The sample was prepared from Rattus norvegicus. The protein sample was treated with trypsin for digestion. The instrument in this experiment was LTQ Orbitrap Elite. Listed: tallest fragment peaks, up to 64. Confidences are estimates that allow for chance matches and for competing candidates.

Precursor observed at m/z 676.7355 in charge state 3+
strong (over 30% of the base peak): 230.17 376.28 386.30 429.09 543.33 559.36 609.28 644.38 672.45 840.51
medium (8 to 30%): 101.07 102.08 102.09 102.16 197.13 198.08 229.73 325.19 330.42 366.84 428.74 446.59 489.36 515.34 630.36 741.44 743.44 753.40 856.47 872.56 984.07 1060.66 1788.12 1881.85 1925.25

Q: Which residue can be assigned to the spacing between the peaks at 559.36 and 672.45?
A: A residue mass of 113.08, that of leucine or isoleucine (L/I), matches the observed gap of 113.09.

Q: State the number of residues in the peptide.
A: 17 residues long.

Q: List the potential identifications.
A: [TMT6plex]-ALTEPVQSTSLIGILTR
Match confidence: 99%

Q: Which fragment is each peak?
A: 101.07 (immonium Q), 230.17 (cleaved tag), 325.19 (int. PVQ), 386.30 (a2), 515.34 (b3), 559.36 (y5), 644.38 (b4), 672.45 (y6), 741.44 (b5), 840.51 (b6), 872.56 (y8), 1060.66 (y10)